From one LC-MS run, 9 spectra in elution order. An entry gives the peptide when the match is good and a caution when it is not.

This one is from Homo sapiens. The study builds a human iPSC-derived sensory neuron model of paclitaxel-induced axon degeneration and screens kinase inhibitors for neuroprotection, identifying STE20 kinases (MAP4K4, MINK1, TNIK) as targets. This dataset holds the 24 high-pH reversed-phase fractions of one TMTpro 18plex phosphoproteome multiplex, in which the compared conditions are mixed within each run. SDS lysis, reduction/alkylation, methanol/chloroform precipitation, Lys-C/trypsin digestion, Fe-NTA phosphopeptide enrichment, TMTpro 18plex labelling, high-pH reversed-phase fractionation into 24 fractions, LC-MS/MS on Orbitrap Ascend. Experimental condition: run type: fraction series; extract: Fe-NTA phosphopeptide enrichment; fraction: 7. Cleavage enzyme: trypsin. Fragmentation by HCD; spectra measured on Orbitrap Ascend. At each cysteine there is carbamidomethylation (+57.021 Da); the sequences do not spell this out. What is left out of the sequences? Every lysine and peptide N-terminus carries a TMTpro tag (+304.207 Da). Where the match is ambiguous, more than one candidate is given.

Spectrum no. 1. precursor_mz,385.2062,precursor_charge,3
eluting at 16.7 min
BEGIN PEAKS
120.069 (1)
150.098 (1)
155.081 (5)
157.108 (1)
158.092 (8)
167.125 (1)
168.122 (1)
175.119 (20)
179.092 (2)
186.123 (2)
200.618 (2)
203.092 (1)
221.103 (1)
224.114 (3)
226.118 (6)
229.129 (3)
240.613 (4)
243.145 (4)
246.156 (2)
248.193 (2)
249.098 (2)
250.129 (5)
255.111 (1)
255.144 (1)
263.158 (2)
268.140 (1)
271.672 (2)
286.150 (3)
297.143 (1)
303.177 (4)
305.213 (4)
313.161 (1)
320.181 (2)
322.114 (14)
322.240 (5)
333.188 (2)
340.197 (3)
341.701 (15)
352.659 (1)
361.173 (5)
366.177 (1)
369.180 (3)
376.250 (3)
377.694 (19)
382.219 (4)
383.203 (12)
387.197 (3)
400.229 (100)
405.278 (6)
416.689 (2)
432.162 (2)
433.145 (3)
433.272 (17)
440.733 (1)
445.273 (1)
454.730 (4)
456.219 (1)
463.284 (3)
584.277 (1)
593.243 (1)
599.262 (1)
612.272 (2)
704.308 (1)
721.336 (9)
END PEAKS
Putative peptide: QHS(-h2o)DPGAR, 0.85
Cleavages seen: 7 of 7
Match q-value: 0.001
Order not fixed by the main ion series: none
Fragment annotation: PG internal = 155.08, y(1)-H2O = 157.11, y(1)-NH3 = 158.09, y(1) = 175.12, y(4)++ = 200.62, PGA internal = 226.12, y(2)-NH3 = 229.13, y(2) = 246.16, y(3)-NH3 = 286.15, y(3) = 303.18, cleaved tag = 305.21, b(3)++ = 320.18, HS(-h2o)D internal = 322.11, y(7)-NH3++ = 352.66, y(7)++ = 361.17, b(4)-NH3++ = 369.18, b(4)++ = 377.69, y(4)-H2O = 382.22, y(4)-NH3 = 383.20, y(4) = 400.23, a(1) = 405.28, b(1) = 433.27, b(6)++ = 454.73, y(6) = 584.28, y(7)-NH3 = 704.31, y(7) = 721.34

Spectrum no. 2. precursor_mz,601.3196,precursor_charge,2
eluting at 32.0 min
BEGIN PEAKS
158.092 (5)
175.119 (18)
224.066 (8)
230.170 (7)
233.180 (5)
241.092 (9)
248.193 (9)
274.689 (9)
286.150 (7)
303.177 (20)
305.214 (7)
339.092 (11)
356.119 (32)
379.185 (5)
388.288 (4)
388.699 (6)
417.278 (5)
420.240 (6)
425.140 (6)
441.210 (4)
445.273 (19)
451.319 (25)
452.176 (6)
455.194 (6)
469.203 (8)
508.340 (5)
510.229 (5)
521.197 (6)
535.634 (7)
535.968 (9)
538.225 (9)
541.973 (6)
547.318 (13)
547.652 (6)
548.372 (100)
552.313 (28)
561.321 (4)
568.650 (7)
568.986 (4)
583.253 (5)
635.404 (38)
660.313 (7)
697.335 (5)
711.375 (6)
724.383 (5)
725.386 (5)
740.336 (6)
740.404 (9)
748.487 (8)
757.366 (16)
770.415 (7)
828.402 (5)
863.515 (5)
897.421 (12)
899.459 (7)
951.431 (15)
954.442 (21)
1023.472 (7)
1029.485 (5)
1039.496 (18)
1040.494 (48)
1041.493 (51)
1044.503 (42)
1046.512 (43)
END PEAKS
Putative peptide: S(-h2o)APPMEGAR, 0.40
Fragment annotation: y(1)-NH3 = 158.09, y(1) = 175.12, y(3)-NH3 = 286.15, y(3) = 303.18, cleaved tag = 305.21, y(7)++ = 379.19, a(2) = 417.28, b(2) = 445.27, y(6) = 660.31, y(7)-NH3 = 740.34, y(7) = 757.37, b(5) = 770.42, y(8) = 828.40, b(6) = 899.46

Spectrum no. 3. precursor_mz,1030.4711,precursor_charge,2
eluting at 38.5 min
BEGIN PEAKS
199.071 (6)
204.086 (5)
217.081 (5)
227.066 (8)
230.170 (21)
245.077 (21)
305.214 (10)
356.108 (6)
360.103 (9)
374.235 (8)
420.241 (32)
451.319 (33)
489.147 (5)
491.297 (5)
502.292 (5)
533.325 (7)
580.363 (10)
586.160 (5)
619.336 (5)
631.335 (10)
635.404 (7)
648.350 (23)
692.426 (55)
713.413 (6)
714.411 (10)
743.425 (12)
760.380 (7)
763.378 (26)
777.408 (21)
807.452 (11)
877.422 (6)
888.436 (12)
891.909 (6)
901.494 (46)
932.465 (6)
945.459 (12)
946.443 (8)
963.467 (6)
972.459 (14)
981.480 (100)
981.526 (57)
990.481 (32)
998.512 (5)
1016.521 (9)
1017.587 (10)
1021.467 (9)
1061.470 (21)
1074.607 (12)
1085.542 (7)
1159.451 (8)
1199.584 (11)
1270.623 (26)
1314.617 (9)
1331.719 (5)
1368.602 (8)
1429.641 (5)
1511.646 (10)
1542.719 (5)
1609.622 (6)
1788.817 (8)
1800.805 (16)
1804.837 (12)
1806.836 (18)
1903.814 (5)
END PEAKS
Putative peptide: DIDDNS(ph)N(deam)GTYEK, 0.90
Cleavages seen: 10 of 11
Order not fixed by the main ion series: G8-T9
Fragment annotation: cleaved tag = 305.21, b(1) = 420.24, y(1) = 451.32, b(2) = 533.33, y(2) = 580.36, b(3) = 648.35, y(3) = 743.43, b(4) = 763.38, b(5) = 877.42, y(5) = 901.49, b(6)-H3PO4 = 946.44, p-H3PO4++ = 981.48, y(6)-H2O = 998.51, y(6) = 1016.52, p-H2O++ = 1021.47, b(7)-H3PO4 = 1061.47, y(7)-H3PO4 = 1085.54, b(7) = 1159.45, y(8)-H3PO4 = 1199.58, y(9)-H3PO4 = 1314.62, y(10)-H3PO4 = 1429.64, b(11)-H3PO4 = 1511.65, y(11)-H3PO4 = 1542.72, b(11) = 1609.62

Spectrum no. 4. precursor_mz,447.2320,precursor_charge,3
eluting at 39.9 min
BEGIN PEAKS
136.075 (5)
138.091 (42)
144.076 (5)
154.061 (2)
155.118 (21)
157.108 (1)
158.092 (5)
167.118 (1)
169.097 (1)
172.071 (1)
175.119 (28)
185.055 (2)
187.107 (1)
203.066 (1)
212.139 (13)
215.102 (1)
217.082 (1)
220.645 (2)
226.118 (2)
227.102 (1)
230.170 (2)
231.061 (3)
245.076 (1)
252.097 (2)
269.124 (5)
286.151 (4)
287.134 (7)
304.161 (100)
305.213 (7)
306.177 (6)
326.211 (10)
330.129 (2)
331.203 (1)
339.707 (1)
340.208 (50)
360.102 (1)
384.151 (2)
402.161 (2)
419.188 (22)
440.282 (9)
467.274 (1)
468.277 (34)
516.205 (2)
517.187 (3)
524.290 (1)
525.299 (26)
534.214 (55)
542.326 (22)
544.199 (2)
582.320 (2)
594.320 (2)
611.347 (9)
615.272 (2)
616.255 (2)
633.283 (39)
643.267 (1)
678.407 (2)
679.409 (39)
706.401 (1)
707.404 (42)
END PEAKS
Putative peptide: YGS(-h2o)IVDDER, 0.90
Cleavages seen: 8 of 8
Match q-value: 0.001
Order not fixed by the main ion series: none
Fragment annotation: imm(Y) = 136.08, y(1)-H2O = 157.11, y(1)-NH3 = 158.09, y(1) = 175.12, VD-CO internal = 187.11, DD-CO internal = 203.07, VD internal = 215.10, DE-CO internal = 217.08, DD internal = 231.06, DE internal = 245.08, y(2)-H2O = 286.15, y(2)-NH3 = 287.13, y(2) = 304.16, cleaved tag = 305.21, VDD internal = 330.13, DDE internal = 360.10, y(3)-NH3 = 402.16, y(3) = 419.19, a(1) = 440.28, b(1) = 468.28, y(4)-H2O = 516.21, y(4)-NH3 = 517.19, b(2) = 525.30, y(4) = 534.21, b(3) = 594.32, y(5)-H2O = 615.27, y(5)-NH3 = 616.26, y(5) = 633.28, a(4) = 679.41, b(4) = 707.40

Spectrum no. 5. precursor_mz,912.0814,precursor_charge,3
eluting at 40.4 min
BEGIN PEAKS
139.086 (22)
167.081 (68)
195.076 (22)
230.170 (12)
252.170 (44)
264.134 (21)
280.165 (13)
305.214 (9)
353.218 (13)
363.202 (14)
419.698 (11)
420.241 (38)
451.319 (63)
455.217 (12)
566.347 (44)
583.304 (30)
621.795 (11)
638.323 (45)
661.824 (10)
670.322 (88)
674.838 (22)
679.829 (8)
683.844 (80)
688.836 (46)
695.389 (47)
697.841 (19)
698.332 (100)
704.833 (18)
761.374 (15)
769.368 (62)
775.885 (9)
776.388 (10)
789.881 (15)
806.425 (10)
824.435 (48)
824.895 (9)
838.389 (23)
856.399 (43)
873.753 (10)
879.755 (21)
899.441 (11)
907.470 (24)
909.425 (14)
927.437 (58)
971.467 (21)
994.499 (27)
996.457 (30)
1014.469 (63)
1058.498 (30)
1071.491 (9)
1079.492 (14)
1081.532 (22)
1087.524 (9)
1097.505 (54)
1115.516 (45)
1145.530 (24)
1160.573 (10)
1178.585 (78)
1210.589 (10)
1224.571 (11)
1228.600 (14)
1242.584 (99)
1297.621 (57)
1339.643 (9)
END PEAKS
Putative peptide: DYN(deam)AS(ph)ASTISPPSSM(ox)EEDK, 0.90
Cleavages seen: 13 of 18
Order not fixed by the main ion series: S5-S10
Fragment annotation: cleaved tag = 305.21, b(1) = 420.24, y(1) = 451.32, y(2) = 566.35, b(2) = 583.30, y(8)++ = 621.80, y(9)-CH4SO++ = 638.32, y(9)++ = 670.32, y(3) = 695.39, b(3) = 698.33, y(10)-H2O++ = 704.83, y(11)-H2O++ = 761.37, b(4) = 769.37, y(4)-H2O = 806.43, y(4) = 824.44, b(5)-H3PO4 = 838.39, y(5)-CH4SO = 907.47, b(6)-H3PO4 = 909.43, y(5) = 971.47, y(6)-CH4SO = 994.50, b(7)-H3PO4 = 996.46, y(6) = 1058.50, y(7)-CH4SO = 1081.53, b(8)-H3PO4 = 1097.51, y(7) = 1145.53, y(8)-CH4SO = 1178.59, b(9)-H3PO4 = 1210.59, y(8)-H2O = 1224.57, y(8) = 1242.58, b(10)-H3PO4 = 1297.62, y(9) = 1339.64

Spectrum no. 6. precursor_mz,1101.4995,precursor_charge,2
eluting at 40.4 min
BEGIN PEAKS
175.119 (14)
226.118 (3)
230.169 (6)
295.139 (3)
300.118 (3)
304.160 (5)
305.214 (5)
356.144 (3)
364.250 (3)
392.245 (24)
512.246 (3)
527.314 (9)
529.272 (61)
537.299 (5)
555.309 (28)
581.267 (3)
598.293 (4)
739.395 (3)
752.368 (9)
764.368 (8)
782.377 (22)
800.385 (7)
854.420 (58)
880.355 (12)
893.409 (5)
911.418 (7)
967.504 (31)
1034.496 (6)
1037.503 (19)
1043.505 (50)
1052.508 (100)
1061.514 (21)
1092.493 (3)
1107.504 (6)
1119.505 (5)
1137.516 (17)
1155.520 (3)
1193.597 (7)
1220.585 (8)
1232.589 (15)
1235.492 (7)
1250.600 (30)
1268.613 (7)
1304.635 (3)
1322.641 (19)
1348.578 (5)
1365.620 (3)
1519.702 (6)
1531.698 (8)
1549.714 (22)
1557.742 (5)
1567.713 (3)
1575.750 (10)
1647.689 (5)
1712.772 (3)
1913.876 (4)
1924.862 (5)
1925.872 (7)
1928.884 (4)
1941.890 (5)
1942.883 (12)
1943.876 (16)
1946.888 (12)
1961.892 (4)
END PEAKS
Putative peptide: SYPSDLPEEPSS(ph)PQER, 0.95
Cleavages seen: 10 of 15
Termini: one end was not made by the enzyme
Order not fixed by the main ion series: P3-S4, P7-E8, P10-S12, P13-Q14
Fragment annotation: y(1) = 175.12, PQ internal = 226.12, PSD internal = 300.12, y(2) = 304.16, cleaved tag = 305.21, PEE internal = 356.14, a(1) = 364.25, b(1) = 392.25, y(4)-NH3 = 512.25, a(2) = 527.31, y(4) = 529.27, b(2)-H2O = 537.30, b(2) = 555.31, y(5)-H3PO4 = 598.29, b(4) = 739.40, y(7)-H3PO4 = 782.38, b(5) = 854.42, y(7) = 880.36, y(8)-H3PO4 = 911.42, b(6) = 967.50, p-H3PO4++ = 1052.51, p-H2O++ = 1092.49, y(10)-H3PO4 = 1137.52, b(8) = 1193.60, y(10) = 1235.49, y(11)-H3PO4 = 1250.60, b(9)-H2O = 1304.64, b(9) = 1322.64, y(11) = 1348.58, y(12)-H3PO4 = 1365.62, y(14)-H3PO4 = 1549.71, b(12)-H3PO4 = 1575.75, y(14) = 1647.69, y(15)-H3PO4 = 1712.77

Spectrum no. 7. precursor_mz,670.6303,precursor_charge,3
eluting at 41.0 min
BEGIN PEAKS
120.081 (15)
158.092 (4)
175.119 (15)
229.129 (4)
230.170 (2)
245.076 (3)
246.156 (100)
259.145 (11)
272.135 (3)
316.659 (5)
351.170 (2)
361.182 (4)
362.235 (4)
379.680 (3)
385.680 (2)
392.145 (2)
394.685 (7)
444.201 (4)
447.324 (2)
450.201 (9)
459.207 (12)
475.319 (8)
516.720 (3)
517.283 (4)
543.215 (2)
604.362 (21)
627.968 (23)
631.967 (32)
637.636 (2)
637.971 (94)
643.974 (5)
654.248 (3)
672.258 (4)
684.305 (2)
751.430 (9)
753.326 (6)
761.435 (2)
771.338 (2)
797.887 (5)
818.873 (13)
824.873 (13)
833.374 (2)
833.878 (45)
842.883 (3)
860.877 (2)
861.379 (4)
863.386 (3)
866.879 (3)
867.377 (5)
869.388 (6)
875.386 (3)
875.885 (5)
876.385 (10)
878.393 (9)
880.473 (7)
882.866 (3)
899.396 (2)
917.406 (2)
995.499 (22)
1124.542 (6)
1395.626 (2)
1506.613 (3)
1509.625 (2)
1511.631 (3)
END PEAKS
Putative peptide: GIEFEDESS(ph)DRDAR, 0.90; or GIEFEDES(ph)SDRDAR, 0.05
The site of the modification is ambiguous.
Cleavages seen: 12 of 13
Order not fixed by the main ion series: S8-S9
Fragment annotation for the leading candidate: imm(F) = 120.08, y(1)-NH3 = 158.09, y(1) = 175.12, y(2)-NH3 = 229.13, ED internal = 245.08, y(2) = 246.16, y(4)++ = 259.15, DR internal = 272.14, y(5)++ = 316.66, y(6)-H3PO4++ = 351.17, y(3) = 361.18, b(1) = 362.24, FED internal = 392.15, y(7)-H3PO4++ = 394.69, a(2) = 447.32, y(8)-H3PO4++ = 459.21, b(2) = 475.32, y(9)-H3PO4++ = 516.72, y(4) = 517.28, b(3) = 604.36, p-H3PO4+++ = 637.97, b(4) = 751.43, b(12)-H3PO4++ = 833.88, b(5) = 880.47, b(12)++ = 882.87, y(8)-H3PO4 = 917.41, b(6) = 995.50, b(7) = 1124.54, b(10)-H3PO4 = 1395.63

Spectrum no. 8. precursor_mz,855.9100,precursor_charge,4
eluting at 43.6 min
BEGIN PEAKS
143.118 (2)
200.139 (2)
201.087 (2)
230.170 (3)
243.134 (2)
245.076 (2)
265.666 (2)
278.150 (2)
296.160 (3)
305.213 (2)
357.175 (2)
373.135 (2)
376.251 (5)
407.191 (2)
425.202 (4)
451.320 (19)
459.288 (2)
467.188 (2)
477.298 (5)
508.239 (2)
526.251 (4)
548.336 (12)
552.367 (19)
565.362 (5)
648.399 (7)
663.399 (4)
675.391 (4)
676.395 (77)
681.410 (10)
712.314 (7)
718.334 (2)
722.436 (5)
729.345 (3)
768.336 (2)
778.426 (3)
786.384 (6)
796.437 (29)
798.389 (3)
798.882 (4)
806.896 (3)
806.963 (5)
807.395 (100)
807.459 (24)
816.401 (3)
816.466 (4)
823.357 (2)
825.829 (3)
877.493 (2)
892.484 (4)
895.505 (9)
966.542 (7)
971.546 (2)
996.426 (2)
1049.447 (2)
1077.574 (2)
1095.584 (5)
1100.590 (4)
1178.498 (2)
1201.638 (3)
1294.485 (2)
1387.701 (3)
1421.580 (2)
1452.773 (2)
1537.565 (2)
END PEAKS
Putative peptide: ATAQPPTETGESS(ph)QAEENIEAVDETK, 0.50; or ATAQPPTETGES(ph)SQAEENIEAVDETK, 0.45
The site of the modification is ambiguous.
Fragment annotation for the leading candidate: AE internal = 201.09, IE internal = 243.13, DE internal = 245.08, PPT-H2O internal = 278.15, PPT internal = 296.16, cleaved tag = 305.21, ENI internal = 357.18, EEN internal = 373.14, b(1) = 376.25, PPTE internal = 425.20, y(1) = 451.32, b(2)-H2O = 459.29, b(2) = 477.30, PPTET internal = 526.25, b(3) = 548.34, y(2) = 552.37, a(4) = 648.40, y(3)-H2O = 663.40, b(4) = 676.40, y(3) = 681.41, y(4)-H2O = 778.43, y(4) = 796.44, y(5)-H2O = 877.49, y(5) = 895.51, y(6) = 966.54, b(7) = 971.55, y(7)-H2O = 1077.57, y(7) = 1095.58, b(8) = 1100.59, b(9) = 1201.64, b(11) = 1387.70

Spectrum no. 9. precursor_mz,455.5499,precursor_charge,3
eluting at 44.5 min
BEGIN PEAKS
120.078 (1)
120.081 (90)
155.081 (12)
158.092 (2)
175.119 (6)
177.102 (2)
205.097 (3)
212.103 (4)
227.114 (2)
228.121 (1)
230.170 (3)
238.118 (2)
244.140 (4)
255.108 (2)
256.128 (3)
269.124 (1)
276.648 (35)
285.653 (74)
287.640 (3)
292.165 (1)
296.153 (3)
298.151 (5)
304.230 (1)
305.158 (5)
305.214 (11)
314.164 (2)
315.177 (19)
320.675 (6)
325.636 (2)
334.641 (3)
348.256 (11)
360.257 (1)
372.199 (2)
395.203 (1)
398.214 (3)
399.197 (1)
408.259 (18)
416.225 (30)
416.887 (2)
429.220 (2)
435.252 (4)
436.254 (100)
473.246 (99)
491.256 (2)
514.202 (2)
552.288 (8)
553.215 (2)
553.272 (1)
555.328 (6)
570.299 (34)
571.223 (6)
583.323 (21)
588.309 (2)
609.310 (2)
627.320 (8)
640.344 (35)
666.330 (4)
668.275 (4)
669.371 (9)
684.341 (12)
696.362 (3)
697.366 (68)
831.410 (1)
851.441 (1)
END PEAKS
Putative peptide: MFGGPGTAS(ph)R, 0.98
Cleavages seen: 7 of 9
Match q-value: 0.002
Order not fixed by the main ion series: T7-S9
Fragment annotation: imm(F) = 120.08, GP internal = 155.08, y(1)-NH3 = 158.09, y(1) = 175.12, FG-CO internal = 177.10, FG internal = 205.10, GGP internal = 212.10, PGT-H2O internal = 238.12, y(2)-H3PO4 = 244.14, PGT internal = 256.13, GGPG internal = 269.12, y(6)-H3PO4++ = 285.65, cleaved tag = 305.21, y(7)-H3PO4++ = 314.16, y(3)-H3PO4 = 315.18, y(6)-H2O++ = 325.64, y(6)++ = 334.64, a(1) = 408.26, y(4)-H3PO4 = 416.23, b(1) = 436.25, y(5)-H3PO4 = 473.25, y(4) = 514.20, y(5)-H2O = 553.22, a(2) = 555.33, y(6)-H3PO4 = 570.30, y(5) = 571.22, b(2) = 583.32, y(7)-H3PO4 = 627.32, b(3) = 640.34, y(6) = 668.28, a(4) = 669.37, y(8)-H3PO4 = 684.34, b(4) = 697.37, y(9)-H3PO4 = 831.41, b(6) = 851.44